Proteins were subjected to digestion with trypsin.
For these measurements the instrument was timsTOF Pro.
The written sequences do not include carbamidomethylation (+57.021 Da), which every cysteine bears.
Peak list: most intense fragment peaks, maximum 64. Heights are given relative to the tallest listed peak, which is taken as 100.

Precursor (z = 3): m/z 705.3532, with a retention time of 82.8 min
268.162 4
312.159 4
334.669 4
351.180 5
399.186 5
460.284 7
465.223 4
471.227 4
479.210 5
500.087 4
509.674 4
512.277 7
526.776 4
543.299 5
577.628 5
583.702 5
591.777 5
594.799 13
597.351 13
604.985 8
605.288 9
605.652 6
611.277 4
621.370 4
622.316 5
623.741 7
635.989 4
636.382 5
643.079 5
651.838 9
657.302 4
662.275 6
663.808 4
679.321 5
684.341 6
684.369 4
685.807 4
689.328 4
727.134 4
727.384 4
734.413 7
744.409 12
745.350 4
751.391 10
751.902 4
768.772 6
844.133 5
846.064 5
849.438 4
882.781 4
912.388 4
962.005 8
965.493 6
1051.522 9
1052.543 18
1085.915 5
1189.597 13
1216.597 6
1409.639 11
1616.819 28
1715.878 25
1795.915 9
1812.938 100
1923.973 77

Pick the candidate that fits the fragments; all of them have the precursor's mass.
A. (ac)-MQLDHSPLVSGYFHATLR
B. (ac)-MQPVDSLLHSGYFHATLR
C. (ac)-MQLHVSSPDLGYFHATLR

Option: B; peptide: (ac)-MQPVDSLLHSGYFHATLR. The b and y ions that match come to 5 for A, 9 for B and 4 for C.

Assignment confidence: high, 99%
Assigned peaks: y16 = 1812.938, y17-NH3 = 1923.973, y14 = 1616.819, y15 = 1715.878, y10^2 = 594.799, y5 = 597.351, y6 = 744.409, y13^2 = 751.391, y9 = 1051.522, y16-NH3 = 1795.915, y16^3 = 604.985, y17-H2O^2 = 962.005, y4 = 460.284, int PVDS = 399.186, y15-H2O^2 = 849.438, y6-NH3 = 727.384